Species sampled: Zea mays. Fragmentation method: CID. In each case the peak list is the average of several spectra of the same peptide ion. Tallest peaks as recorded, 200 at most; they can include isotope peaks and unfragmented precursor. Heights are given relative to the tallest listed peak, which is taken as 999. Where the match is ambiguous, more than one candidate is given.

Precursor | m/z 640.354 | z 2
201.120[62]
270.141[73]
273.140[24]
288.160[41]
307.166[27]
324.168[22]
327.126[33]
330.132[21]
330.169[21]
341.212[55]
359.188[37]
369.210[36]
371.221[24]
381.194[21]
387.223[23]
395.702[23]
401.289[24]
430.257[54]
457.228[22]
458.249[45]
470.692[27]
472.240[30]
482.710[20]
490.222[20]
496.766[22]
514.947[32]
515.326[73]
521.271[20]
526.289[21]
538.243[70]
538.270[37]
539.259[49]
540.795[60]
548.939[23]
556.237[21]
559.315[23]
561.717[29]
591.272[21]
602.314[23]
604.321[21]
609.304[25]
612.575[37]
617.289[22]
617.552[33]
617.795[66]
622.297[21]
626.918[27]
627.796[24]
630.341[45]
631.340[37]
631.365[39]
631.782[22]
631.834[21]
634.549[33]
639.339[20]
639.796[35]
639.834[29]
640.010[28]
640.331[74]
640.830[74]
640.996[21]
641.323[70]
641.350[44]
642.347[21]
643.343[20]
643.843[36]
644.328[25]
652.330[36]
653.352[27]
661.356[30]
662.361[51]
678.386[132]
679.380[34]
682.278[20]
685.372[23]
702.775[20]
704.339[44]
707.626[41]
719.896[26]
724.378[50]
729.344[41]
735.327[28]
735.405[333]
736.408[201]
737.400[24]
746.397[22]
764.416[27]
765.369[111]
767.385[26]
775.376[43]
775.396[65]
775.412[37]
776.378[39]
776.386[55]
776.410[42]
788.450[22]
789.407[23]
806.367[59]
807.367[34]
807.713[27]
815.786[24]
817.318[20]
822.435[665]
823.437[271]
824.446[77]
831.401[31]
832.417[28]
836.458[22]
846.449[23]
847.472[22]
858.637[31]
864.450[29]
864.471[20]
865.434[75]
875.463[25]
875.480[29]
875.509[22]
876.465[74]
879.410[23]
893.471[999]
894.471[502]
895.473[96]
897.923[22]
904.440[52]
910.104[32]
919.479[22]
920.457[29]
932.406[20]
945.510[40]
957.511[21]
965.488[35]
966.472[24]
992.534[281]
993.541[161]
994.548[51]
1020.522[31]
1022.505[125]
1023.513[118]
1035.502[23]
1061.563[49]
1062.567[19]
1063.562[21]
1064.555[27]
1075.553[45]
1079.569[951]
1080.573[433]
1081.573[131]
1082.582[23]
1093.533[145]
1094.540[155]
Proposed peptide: TVSVASGYNLLR (prob. 99%)
Modified residues: none; Elemental formula: C56H94N16O18; Calculated monoisotopic mass: 1278.6932 Da; Intensity explained: 61%; Backbone bonds with an ion: 8 of 11
Annotated peaks: y8 893.47, y10 1079.57, y7 822.44, y8 isotope 894.47, y10 isotope 1080.57, y6 735.41, y9 992.53, y7 isotope 823.44, y6 isotope 736.41, y9 isotope 993.54, y5 678.39, y10 2nd isotope 1081.57, b8 765.37, y8 2nd isotope 895.47, y7 2nd isotope 824.45, y8-NH3 876.47, b3-H2O 270.14, y4 515.33, b2 201.12, internal-NLL 341.21, a5 430.26, y9 2nd isotope 994.55, y10-H2O 1061.56, b5 458.25, b3 288.16, b4-H2O 369.21, y5 isotope 679.38, y5-NH3 661.36, y8-H2O 875.48, y10-H2O 3rd isotope 1064.56, y3 401.29, y6 2nd isotope 737.40, b9 879.41, y10 3rd isotope 1082.58, b7 602.31, b4 387.22, y9 2+ 496.77, parent-NH3 2+ 631.83, y10-H2O 2nd isotope 1063.56, y10-H2O isotope 1062.57